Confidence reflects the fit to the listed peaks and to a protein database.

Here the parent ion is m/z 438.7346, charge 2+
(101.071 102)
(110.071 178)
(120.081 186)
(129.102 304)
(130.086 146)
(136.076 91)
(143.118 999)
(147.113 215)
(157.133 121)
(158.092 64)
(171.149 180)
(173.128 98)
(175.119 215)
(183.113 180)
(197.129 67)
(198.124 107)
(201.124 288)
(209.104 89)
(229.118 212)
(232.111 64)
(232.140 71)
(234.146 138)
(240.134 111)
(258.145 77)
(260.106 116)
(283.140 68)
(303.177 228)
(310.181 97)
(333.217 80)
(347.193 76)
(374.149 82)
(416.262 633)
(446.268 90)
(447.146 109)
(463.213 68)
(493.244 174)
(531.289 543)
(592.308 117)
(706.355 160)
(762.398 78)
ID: (cam)-LNVC(cam)VSK, very likely
Modifications: carbamidomethylation on the N-terminus and carbamidomethylation on C4 | Backbone bonds with an ion: 6 of 6 | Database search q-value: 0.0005 | Order not fixed by the main ion series: none
Peak labels: {"129.102": "y1-18", "130.086": "y1-17", "143.118": "a1", "147.113": "y1", "234.146": "y2", "333.217": "y3", "374.149": "internal NVC(cam)", "493.244": "y4", "592.308": "y5", "706.355": "y6"}

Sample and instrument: Derived from Mus musculus. Recorded for this sample: material: intestinal crypt protein extract; treatment: control RNA probe pull-down; extract: biotin RNA probe pull-down eluate. Protein cleavage by trypsin. These are HCD spectra acquired on Q Exactive.